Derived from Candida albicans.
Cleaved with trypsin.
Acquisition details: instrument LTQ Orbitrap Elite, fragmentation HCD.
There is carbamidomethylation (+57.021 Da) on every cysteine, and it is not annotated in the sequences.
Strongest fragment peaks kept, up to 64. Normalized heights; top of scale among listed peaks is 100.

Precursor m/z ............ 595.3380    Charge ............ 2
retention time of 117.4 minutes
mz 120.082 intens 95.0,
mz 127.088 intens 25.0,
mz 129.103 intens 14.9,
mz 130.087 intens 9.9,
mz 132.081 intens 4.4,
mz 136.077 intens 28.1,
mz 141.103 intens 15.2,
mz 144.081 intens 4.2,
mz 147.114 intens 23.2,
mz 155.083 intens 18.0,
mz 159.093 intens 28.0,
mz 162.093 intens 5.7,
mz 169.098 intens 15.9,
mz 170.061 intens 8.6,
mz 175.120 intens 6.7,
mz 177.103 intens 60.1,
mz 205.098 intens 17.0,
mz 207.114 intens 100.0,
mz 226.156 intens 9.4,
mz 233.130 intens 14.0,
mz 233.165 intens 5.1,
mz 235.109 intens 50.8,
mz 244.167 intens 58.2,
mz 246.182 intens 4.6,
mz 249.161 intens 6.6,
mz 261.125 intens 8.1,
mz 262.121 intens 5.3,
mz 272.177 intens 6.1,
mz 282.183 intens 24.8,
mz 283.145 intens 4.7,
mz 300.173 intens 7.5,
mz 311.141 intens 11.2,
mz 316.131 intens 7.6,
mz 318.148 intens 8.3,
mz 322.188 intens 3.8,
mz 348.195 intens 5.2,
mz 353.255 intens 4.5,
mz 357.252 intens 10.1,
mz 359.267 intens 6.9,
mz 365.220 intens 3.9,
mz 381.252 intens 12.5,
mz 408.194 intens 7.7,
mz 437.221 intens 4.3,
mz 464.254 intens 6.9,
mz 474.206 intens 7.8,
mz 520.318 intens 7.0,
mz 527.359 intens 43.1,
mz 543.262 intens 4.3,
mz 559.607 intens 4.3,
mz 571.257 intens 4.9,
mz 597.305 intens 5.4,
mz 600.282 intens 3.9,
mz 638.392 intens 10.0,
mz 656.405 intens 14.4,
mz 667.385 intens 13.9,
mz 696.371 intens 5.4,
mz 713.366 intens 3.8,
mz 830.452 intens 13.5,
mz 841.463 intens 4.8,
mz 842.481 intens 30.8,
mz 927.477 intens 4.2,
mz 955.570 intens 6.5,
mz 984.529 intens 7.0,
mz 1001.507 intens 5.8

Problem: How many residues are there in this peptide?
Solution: Its length is 10 residues.

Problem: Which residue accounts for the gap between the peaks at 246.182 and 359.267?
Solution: Gap of 113.085 observed, consistent with residue mass 113.084 for leucine or isoleucine (L/I).

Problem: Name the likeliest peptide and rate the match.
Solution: SFIWEPALVK
Estimated probability: 99%

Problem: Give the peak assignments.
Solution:
- y1, 147.114
- y2, 246.182
- y3, 359.267
- y5, 527.359
- y6, 656.405
- y7, 842.481
- y8, 955.570
- b2, 235.109
- b3, 348.195
- y1-H2O, 129.103
- y1-NH3, 130.087
- y6-H2O, 638.392
- a2, 207.114
- internal PA-CO, 141.103
- internal PA, 169.098
- internal IW-CO, 272.177
- internal PAL, 282.183
- internal IW, 300.173
- internal WE, 316.131
- internal PALV, 381.252
- immonium F, 120.082
- immonium W, 159.093
Probably co-isolated: GFGPYFYLPK, charge 2, m/z 594.81; its peaks: b2 205.098, y2 244.167, b3 262.121, y3 357.252, y4 520.318, y5 667.385, y6 830.452, y8 984.529